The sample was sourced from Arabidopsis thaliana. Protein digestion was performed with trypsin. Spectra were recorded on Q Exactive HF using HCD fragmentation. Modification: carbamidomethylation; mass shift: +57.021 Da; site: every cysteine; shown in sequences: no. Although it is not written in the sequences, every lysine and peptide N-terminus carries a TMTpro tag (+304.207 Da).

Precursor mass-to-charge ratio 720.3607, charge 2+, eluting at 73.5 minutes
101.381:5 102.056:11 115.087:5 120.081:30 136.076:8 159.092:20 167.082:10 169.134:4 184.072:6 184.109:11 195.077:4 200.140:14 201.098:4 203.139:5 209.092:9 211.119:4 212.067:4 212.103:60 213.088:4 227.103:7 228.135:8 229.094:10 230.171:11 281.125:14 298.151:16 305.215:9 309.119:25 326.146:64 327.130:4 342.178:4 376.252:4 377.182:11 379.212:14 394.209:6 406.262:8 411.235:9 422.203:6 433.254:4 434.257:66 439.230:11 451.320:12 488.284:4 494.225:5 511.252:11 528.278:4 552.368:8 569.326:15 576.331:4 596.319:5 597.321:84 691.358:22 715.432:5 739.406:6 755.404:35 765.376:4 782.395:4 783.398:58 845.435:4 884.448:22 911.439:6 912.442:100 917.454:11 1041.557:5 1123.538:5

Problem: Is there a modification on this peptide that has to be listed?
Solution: No.

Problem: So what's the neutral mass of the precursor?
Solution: 1438.707 Da, obtained as 2 × (m/z − 1.00728).

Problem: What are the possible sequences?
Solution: EYWEPNNLA 0.98

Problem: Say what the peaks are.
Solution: 102.056 -> imm(E), 136.076 -> imm(Y), 159.092 -> imm(W), 184.109 -> int(PN-CO), 200.140 -> int(NL-CO), 201.098 -> int(NN-CO), 203.139 -> y2, 209.092 -> int(EP-H2O), 212.103 -> int(PN), 227.103 -> int(EP), 228.135 -> int(NL), 229.094 -> int(NN), 305.215 -> tag ion, 326.146 -> int(PNN), 342.178 -> int(NNL), 406.262 -> a1, 434.257 -> b1, 439.230 -> int(PNNL), 511.252 -> y5-NH3, 528.278 -> y5, 569.326 -> a2, 597.321 -> b2, 755.404 -> a3, 783.398 -> b3, 884.448 -> a4, 912.442 -> b4, 1123.538 -> b6

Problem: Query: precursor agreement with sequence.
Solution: Taking 720.3599 as the calculated m/z, the error equals +1.0 ppm.

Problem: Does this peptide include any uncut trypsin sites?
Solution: None were missed.